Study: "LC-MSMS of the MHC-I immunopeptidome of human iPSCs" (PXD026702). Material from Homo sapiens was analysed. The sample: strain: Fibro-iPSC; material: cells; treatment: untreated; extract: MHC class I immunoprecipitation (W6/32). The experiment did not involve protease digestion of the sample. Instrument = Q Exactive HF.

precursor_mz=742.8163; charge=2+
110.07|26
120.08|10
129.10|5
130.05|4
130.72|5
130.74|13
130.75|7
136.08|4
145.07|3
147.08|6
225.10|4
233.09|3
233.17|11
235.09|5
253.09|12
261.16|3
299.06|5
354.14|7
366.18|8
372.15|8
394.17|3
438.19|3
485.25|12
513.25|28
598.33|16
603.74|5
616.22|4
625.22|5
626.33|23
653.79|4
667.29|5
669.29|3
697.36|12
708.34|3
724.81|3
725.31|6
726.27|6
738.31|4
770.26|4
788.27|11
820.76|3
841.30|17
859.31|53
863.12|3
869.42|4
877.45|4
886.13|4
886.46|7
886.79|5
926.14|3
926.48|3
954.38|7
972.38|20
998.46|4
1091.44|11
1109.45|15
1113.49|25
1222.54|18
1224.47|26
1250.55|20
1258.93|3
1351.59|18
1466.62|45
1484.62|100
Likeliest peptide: FIDHIAGDEDHTD, 0.99
Formula: C63H89N17O25
Theoretical neutral mass: 1483.6216 Da
Share of listed intensity explained: 76%
Protein match: Importin subunit beta-1 (KPNB1, Q14974)
Position in protein: 800-812
Species: Homo sapiens
Observed mass: 1483.618 Da
Residues the ladder does not order: G7-D8
What each peak is: 1484.62 is parent, 859.31 is y8, 513.25 is b4, 1224.47 is y11, 110.07 is imm H, 1113.49 is b10, 626.33 is b5, 1250.55 is b11, 972.38 is y9, 1351.59 is b12, 1222.54 is a11, 841.30 is y8-H2O, 598.33 is a5, 1109.45 is y10, 697.36 is b6, 485.25 is a4, 253.09 is int. DH, 788.27 is y7, 233.17 is a2, 1091.44 is y10-H2O, 120.08 is imm F, 372.15 is y3, 366.18 is int. IDH, 954.38 is y9-H2O, 354.14 is y3-H2O, 603.74 is y11-H2O++, 235.09 is y2, 667.29 is b12-H2O++, 998.46 is b9, 616.22 is y5, 869.42 is b8, 225.10 is int. DH-CO, 770.26 is y7-H2O, 261.16 is b2, 669.29 is y12++